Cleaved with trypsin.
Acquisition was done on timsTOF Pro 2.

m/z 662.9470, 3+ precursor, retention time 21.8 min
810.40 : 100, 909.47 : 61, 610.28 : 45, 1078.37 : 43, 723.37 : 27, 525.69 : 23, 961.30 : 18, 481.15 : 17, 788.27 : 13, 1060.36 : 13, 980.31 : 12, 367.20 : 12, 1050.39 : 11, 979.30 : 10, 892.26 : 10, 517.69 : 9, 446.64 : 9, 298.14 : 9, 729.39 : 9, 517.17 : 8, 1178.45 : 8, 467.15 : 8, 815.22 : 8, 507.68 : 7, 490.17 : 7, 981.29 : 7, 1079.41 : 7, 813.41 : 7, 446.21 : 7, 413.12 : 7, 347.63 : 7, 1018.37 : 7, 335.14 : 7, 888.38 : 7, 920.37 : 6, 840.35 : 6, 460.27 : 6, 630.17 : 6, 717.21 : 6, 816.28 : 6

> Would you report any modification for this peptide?
Yes: carbamidomethylation on C4 and carbamidomethylation on C6.

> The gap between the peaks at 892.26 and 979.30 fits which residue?
With a residue mass of 87.03, serine (S) matches the gap of 87.04.

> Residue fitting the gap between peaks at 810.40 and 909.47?
The spacing of 99.07 matches valine (V), whose residue mass is 99.07.

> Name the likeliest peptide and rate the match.
FDGC[Carbamidomethyl]HC[Carbamidomethyl]DSVVSLENGYK - 99%

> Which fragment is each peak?
mz,ion
335.14,internal-NGY
367.20,y3
413.12,internal-HC[Carbamidomethyl]D
446.64,b7++
481.15,b8-H2O++
610.28,y5
723.37,y6
810.40,y7
892.26,b7
909.47,y8
920.37,y16++
961.30,b8-H2O
979.30,b8
980.31,b8 M+1
1060.36,b9-H2O
1078.37,b9

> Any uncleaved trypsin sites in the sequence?
It has none.

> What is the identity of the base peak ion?
m/z 810.40: y7, the last 7 residues (SLENGYK), charge 1+.